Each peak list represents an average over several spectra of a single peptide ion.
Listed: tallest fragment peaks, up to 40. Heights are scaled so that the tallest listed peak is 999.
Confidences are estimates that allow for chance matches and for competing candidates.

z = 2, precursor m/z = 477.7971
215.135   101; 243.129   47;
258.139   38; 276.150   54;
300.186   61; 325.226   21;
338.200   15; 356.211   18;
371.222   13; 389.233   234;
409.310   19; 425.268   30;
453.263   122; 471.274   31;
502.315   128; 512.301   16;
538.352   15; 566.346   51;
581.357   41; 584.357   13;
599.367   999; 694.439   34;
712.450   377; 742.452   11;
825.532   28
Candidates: {"EILPILEK": "almost certain"}
PTMs: none; Monoisotopic mass: 953.5797 Da; Explained intensity: 96%; Backbone bonds with an ion: 6 of 7
Identified fragments:
- 276.150: y2
- 389.233: y3
- 502.315: y4
- 599.367: y5
- 300.186: y5(2+)
- 712.450: y6
- 825.532: y7
- 243.129: b2
- 356.211: b3
- 453.263: b4
- 566.346: b5
- 258.139: y2-H2O
- 371.222: y3-H2O
- 581.357: y5-H2O
- 694.439: y6-H2O
- 338.200: b3-H2O
- 215.135: a2
- 425.268: a4
- 538.352: a5

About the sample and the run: Origin (species): Zea mays. Spectra were acquired by CID fragmentation.